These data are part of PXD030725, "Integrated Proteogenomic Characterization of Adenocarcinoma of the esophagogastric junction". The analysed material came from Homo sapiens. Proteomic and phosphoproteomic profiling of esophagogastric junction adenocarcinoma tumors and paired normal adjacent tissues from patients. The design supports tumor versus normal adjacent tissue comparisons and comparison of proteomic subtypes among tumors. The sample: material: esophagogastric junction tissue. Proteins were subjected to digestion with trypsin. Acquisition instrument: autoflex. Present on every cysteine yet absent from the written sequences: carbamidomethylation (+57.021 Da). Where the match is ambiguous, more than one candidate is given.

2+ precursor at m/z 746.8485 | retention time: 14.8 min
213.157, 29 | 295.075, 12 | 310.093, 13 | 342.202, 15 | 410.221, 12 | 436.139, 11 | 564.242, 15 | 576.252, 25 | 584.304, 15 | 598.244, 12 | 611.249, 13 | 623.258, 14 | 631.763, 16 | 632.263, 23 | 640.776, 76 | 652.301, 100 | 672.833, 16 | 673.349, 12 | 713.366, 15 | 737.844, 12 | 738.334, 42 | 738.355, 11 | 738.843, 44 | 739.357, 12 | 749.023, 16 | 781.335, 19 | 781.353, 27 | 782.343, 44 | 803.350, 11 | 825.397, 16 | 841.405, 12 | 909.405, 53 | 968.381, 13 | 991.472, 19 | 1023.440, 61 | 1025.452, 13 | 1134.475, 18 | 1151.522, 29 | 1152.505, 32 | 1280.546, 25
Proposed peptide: VLEQNQEGDAAYR
Chance of being right: 99%
Mass error: -8.7 ppm
Intensity explained: 59%
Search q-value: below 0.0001
Species: Homo sapiens
Observed mass: 1491.682 Da
Specificity: one end was not made by the enzyme
Residues whose order the peaks leave open: V1-L2, G8-R13
Interpreted peaks: y6 at 652.301, y7 at 781.353, y8 at 909.405, y9 at 1023.440, y10 at 1151.522, y10++ at 576.252, y11 at 1280.546, y11++ at 640.776, b2 at 213.157, b3 at 342.202, b5 at 584.304, b7 at 841.405, y10-NH3 at 1134.475, y11-H2O++ at 631.763, y11-NH3++ at 632.263, parent-H2O++ at 737.844, parent-NH3++ at 738.334